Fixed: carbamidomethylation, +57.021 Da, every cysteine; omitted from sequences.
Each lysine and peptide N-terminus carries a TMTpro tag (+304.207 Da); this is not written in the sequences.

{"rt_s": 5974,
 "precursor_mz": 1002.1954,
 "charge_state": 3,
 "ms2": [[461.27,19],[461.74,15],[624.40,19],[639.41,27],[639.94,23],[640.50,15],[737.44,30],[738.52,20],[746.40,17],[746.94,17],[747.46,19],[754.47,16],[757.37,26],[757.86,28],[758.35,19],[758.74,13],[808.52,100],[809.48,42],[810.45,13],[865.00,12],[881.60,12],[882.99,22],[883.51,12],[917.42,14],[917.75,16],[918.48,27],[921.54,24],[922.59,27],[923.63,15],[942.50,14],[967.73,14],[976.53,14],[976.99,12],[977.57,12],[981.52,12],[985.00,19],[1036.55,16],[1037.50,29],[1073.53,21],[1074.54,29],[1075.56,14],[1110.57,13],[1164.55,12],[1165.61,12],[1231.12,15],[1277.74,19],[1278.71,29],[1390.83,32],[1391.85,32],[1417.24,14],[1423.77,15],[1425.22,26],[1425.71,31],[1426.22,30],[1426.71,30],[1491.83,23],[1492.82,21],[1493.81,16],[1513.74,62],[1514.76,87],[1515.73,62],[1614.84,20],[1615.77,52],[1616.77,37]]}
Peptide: DGFLAIDQLITPDEVGVYHAELER [99%]
Modified residues: only the fixed ones; Molecular formula: C129[13C]7H211N31[15N]2O43; Calculated mass: 3003.5514 Da; Mass error: +4.3 ppm; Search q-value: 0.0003; Species: Streptomyces formicae
Matched peaks: 624.40 b3; 737.44 b4; 754.47 y6; 757.86 y13++; 917.42 y7; 921.54 b6; 985.00 y17++; 1036.55 b7; 1073.53 y9; 1164.55 b8; 1277.74 b9; 1390.83 b10; 1391.85 b10 isotope; 1491.83 b11; 1492.82 b11 isotope; 1513.74 y13; 1614.84 y14

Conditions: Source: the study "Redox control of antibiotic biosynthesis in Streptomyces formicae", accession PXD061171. The sample originates from Streptomyces formicae. Recorded for this sample: material: whole-cell biomass; medium: SFM agar; time: 5 days growth. Digestion: trypsin. The mass spectrometer used was Orbitrap Eclipse, with CID as the fragmentation method. Fragment tolerance: 0.5 m/z.